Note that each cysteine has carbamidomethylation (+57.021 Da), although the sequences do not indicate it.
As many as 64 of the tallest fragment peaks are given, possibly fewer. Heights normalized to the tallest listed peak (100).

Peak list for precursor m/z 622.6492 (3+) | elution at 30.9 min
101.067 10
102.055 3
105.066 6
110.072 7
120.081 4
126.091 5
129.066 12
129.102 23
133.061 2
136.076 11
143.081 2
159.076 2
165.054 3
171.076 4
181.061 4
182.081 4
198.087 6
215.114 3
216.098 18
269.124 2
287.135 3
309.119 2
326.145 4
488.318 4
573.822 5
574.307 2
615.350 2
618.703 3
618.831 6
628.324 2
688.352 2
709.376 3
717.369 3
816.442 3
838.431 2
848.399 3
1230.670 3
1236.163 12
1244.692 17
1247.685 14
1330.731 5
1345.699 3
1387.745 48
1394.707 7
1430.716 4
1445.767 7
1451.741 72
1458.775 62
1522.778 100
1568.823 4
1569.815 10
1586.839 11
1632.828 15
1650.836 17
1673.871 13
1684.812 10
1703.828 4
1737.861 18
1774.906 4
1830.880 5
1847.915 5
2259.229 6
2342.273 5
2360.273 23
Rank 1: GASQAGM(ox)TGYGRPRQIIS
Confidence: good
Modified residues: oxidation on M7; Elemental formula: C77H128N26O26S; Monoisotopic mass: 1864.9214 Da; Bond coverage: 7 of 17; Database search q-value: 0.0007; From protein: Transgelin (Tagln, P37804); Protein positions: 184-201; Order not fixed by the main ion series: G1-A2, G9-S18
Ions assigned: b2 = 129.066 | Y immonium = 136.076 | internal-AS = 159.076 | b3-H2O = 198.087 | b3 = 216.098 | internal-ASQ-H2O = 269.124 | internal-ASQ = 287.135 | b4-H2O = 326.145 | y10^2+ = 573.822 | y13-H2O^2+ = 717.369 | y11 = 1247.685 | y13-CH4SO = 1387.745 | y12 = 1394.707 | y13 = 1451.741 | y14-CH4SO = 1458.775 | y14 = 1522.778 | y15-CH4SO = 1586.839 | y15-H2O = 1632.828 | y15 = 1650.836 | y16-CH4SO = 1673.871 | y16 = 1737.861

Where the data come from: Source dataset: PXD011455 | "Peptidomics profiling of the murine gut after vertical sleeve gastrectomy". The biological source of the sample is Mus musculus. Sample conditions: extract: 80% acetonitrile supernatant, HLB solid phase extraction, reduced and alkylated peptides. Enzyme field: none; sample not digested. Instrument used: Q Exactive.